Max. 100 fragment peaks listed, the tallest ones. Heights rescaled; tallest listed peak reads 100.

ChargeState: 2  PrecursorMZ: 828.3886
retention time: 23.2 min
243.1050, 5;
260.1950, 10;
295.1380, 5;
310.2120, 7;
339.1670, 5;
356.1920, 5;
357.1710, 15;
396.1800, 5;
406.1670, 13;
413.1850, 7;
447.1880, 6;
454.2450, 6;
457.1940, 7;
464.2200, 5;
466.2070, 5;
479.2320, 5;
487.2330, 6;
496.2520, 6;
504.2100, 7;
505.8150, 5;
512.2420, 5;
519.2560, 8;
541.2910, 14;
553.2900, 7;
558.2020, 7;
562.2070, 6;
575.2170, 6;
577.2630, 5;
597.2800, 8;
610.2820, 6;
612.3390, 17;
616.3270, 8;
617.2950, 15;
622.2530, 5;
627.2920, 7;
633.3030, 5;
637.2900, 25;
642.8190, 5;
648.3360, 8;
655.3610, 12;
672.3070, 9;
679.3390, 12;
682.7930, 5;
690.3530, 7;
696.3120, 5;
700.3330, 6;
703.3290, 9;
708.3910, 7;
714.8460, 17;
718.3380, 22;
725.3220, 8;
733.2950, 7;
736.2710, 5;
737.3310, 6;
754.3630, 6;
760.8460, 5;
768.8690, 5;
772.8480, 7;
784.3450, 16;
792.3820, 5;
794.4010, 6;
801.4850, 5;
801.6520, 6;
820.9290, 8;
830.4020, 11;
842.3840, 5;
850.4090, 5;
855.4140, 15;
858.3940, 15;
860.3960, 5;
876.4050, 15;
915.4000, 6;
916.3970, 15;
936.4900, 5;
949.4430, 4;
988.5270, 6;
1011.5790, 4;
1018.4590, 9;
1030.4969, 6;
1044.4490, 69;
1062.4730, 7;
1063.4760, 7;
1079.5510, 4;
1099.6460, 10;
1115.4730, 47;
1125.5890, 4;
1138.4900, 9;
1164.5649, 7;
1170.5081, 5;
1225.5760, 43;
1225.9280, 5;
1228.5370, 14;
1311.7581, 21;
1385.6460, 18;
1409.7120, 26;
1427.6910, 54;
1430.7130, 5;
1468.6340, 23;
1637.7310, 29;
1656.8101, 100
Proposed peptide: LDQALAEMFPDYSR
ID confidence: very likely
Competing matches: none close
Mods: none; Formula: C73H110N18O24S; Precursor mass error: -2.1 ppm; Bonds covered: 7 of 13; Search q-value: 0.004; Precursor neutral mass: 1654.763 Da
Fragment assignments: 339.1670 b3-H2O+, 357.1710 b3+, 541.2910 b5+, 612.3390 b6+, 637.2900 y5+, 784.3450 y6+, 915.4000 y7+, 1044.4490 y8+, 1115.4730 y9+, 1228.5370 y10+

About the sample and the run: Peptides were produced with trypsin as the protease. Instrument | timsTOF Pro.